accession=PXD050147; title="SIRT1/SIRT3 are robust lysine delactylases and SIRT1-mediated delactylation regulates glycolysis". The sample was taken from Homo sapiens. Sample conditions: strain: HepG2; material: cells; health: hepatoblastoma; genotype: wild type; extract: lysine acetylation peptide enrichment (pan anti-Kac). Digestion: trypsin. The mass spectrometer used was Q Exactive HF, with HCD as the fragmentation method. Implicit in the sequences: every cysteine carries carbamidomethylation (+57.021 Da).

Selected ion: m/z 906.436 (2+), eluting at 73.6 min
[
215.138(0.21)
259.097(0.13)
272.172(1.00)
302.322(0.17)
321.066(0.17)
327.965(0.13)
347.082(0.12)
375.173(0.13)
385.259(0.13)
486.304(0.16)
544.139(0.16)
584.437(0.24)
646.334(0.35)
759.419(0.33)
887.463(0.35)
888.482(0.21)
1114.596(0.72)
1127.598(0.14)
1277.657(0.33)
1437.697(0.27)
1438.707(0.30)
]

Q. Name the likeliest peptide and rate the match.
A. TLCCYGK[Acetyl]QLCTIPR
Confidence in the match: 99%

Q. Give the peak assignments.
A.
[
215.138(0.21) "b2+"
259.097(0.13) "unknown"
272.172(1.00) "y2+"
302.322(0.17) "unknown"
321.066(0.17) "internal CC"
327.965(0.13) "unknown"
347.082(0.12) "unknown"
375.173(0.13) "b3+"
385.259(0.13) "y3+"
486.304(0.16) "y4+"
544.139(0.16) "unknown"
584.437(0.24) "unknown"
646.334(0.35) "y5+"
759.419(0.33) "y6+"
887.463(0.35) "y7+"
888.482(0.21) "unknown"
1114.596(0.72) "y9+"
1127.598(0.14) "unknown"
1277.657(0.33) "y10+"
1437.697(0.27) "y11+"
1438.707(0.30) "y11+ iso1"
]

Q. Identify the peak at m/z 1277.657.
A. Assignment for m/z 1277.657: y10+, i.e. the last 10 residues (YGKQLCTIPR), charge 1+.